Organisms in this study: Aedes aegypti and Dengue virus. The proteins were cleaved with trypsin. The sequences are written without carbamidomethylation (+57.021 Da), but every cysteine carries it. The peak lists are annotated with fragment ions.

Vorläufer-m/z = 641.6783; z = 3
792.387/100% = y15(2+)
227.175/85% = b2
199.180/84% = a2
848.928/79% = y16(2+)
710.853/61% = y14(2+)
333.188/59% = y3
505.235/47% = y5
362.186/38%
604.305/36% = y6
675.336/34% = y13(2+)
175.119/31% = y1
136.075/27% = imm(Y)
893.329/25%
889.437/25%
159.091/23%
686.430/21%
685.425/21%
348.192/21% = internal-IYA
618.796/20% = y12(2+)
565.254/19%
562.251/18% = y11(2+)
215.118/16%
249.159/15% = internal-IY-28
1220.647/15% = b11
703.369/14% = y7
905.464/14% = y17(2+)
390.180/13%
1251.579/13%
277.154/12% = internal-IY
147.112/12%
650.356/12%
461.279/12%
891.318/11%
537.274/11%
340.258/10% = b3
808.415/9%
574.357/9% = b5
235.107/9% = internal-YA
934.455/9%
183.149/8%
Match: LLIYAILPDGEVVGDSAR + a sodium ion in place of a proton (+21.982 Da) (site open), good
Source protein: Alpha-2-macroglobulin (A2M, Q7SIH1)